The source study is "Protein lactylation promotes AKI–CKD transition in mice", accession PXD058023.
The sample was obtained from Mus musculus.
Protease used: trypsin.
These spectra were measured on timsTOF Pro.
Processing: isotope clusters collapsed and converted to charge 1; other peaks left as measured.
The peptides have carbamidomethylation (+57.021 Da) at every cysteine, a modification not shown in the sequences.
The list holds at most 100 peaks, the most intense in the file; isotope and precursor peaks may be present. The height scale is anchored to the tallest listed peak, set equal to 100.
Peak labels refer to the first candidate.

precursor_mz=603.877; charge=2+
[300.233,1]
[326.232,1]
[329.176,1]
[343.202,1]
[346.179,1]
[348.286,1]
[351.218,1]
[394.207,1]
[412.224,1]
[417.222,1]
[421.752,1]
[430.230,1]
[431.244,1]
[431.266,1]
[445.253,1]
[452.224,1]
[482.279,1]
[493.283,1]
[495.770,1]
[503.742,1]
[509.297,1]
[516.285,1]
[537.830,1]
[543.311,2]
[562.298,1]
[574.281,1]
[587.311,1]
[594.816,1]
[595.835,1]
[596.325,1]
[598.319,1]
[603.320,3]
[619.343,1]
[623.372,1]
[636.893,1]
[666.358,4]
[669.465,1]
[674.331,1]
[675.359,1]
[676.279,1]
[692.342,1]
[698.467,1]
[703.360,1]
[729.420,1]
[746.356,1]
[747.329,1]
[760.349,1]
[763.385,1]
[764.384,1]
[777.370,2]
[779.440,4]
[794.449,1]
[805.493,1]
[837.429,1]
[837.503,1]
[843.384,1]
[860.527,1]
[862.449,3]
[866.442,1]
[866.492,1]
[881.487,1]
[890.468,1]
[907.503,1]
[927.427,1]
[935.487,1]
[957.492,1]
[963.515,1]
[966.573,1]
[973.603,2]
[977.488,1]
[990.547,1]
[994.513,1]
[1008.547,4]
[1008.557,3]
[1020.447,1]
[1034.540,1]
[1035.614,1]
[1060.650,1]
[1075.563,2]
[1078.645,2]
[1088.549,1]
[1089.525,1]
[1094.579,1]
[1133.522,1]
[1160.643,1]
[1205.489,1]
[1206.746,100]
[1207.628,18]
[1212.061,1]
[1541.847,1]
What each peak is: 623.372 y5, 837.503 y6 +K(hib), 1078.645 y8 +LQ, 860.527 b6, 973.603 b7 +I, 1060.650 b8 +S, 421.752 b6-H2O²⁺, 1206.746 p
Top candidate: KLQK(hib)LYISK
Confidence: 25%
Close rivals: K(hib)LQKLYISK, 10%